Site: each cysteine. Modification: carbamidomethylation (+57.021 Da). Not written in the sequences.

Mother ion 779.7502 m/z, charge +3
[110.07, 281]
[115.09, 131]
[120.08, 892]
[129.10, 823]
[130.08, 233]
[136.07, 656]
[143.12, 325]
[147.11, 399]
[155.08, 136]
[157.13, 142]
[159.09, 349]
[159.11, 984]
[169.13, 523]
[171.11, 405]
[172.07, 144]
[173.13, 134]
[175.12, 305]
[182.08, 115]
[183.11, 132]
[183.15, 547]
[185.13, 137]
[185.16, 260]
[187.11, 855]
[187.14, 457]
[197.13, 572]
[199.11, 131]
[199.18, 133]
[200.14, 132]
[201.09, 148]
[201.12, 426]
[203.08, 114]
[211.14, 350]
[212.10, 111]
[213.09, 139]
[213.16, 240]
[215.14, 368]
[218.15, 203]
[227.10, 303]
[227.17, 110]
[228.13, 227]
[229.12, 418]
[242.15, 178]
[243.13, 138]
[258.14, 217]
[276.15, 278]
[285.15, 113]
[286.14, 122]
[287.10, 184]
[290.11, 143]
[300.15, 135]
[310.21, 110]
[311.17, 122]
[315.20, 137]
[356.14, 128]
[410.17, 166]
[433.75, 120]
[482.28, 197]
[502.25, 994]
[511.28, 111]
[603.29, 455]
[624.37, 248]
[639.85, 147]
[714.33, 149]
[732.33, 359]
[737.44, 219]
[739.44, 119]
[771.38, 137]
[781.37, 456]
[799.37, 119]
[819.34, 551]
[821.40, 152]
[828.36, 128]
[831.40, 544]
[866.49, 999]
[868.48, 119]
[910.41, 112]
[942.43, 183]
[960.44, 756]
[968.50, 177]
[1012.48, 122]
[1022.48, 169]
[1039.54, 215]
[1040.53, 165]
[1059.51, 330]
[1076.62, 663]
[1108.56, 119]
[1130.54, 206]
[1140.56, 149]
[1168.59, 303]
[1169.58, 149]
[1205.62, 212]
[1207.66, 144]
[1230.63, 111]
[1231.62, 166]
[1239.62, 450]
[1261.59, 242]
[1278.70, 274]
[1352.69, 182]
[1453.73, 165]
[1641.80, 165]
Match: KADPVLLEPIMAVEVETPEEK
Estimated confidence: 99%
Cleavages seen: 16 of 20; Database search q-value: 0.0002; Measured neutral mass: 2336.229 Da; Order not fixed by the main ion series: K1-A2, D3-V5, P18-E19
Ions assigned: y1 (147.11), y2 (276.15), y4 (502.25), y5 (603.29), y6 (732.33), y7 (831.40), y8 (960.44), y9 (1059.51), y10 (1130.54), y11 (1261.59), b2 (200.14), b5 (511.28), b6 (624.37), b7 (737.44), b8 (866.49), b8++ (433.75), b9++ (482.28), b10 (1076.62), b11 (1207.66), b12 (1278.70), b12++ (639.85), y1-H2O (129.10), y1-NH3 (130.08), y2-H2O (258.14), y6-H2O (714.33), y8-H2O (942.43), b2-NH3 (183.11), int(AVE) (300.15), int(PVL) (310.21), int(PEE) (356.14)

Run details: Experimental condition: organism: human gut metagenome; material: feces (ex vivo cultured gut microbiota). The proteins had been digested by trypsin. Mass spectrometer: Orbitrap Exploris 480. Fragmentation method: HCD.